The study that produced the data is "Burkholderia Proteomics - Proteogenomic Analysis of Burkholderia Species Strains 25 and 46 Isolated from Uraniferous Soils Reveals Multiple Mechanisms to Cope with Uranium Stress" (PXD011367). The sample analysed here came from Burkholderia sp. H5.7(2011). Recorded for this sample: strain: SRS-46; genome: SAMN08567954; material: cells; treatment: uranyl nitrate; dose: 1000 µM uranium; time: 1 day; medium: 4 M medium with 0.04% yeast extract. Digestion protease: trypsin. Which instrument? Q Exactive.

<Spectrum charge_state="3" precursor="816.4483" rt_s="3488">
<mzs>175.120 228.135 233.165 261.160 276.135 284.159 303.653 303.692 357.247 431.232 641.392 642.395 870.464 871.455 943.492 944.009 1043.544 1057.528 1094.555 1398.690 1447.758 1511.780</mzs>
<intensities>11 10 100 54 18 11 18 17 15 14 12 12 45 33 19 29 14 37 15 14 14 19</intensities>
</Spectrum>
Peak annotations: 233.165 a(2), 261.160 b(2), 1057.528 y(8), 943.492 y(15)^2+, 1511.780 y(12), 276.135 int(KM(ox)), 357.247 y(3), 1094.555 b(18)^2+, 1043.544 y(17)^2+, 1398.690 y(11), 431.232 b(4)-H2O
Best match: IFTSIFQVINNIYDFKM(ox)PLK (strong, 90%)
Elemental formula: C117H179N25O30S
Calculated monoisotopic mass: 2446.2970 Da
Share of listed intensity explained: 60%
Cleavages seen: 8 of 19
Measured neutral mass: 2446.323 Da